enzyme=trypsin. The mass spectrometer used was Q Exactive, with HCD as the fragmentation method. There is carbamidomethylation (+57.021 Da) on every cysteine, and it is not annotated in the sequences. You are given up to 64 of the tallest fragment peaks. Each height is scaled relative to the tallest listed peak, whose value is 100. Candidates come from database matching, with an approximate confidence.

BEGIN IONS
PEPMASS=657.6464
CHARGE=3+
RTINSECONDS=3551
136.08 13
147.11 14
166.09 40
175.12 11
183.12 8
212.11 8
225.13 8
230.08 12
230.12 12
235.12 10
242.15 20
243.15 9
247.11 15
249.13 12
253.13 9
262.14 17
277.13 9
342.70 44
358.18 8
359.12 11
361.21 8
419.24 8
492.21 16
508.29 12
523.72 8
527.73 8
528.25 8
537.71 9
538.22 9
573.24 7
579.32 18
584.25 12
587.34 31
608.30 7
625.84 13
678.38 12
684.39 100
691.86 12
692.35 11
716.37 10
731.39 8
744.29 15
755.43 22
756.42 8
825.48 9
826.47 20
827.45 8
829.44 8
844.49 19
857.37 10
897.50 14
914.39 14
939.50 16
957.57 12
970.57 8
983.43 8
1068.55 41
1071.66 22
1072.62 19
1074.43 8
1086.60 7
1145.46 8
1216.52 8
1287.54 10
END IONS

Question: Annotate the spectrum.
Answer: {"y1": 175.12, "y3": 419.24, "y5": 587.34, "y6": 684.39, "y6^2+": 342.70, "y7": 755.43, "y8": 826.47, "y9": 897.50, "b2": 235.12, "b5": 584.25, "b6": 744.29, "b7": 857.37, "b8": 914.39, "b9": 1074.43, "b9^2+": 537.71, "b10": 1145.46, "b10^2+": 573.24, "b11": 1216.52, "b12": 1287.54, "b9^2+ M+1": 538.22}

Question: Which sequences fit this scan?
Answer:
1. PHSDFCLGCAAAPPAPFR	0.99

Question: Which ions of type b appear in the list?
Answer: b2, b5, b6, b7, b8, b9, b10, b11 and b12.

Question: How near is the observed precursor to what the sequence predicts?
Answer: The expected m/z is 657.6382, making the error +12.5 ppm.

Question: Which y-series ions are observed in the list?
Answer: y1, y3, y5, y6, y7, y8 and y9.